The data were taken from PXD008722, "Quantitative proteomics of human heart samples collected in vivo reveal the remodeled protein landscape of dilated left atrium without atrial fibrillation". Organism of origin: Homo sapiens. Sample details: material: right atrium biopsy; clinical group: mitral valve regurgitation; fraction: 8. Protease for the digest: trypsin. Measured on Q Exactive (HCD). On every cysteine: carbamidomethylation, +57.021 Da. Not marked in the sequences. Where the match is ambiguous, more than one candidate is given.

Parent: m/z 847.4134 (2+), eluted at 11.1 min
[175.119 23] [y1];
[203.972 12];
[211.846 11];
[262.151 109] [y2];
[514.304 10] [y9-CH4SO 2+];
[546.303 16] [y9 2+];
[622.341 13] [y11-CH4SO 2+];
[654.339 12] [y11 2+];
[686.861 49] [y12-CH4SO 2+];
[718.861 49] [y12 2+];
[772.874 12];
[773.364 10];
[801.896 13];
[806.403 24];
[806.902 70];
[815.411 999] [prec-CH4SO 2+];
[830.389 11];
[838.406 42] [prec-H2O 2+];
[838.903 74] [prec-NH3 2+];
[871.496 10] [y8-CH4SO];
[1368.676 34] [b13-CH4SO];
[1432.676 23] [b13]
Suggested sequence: AADESERGM(+15.99)KVIESR [strong, 90%]
Mods: oxidation on M9
Monoisotopic mass: 1692.8101 Da
Precursor mass error: +1.3 ppm
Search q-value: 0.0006
Species: Homo sapiens
Residues whose order the peaks leave open: A1-D3, S5-E6, R7-E13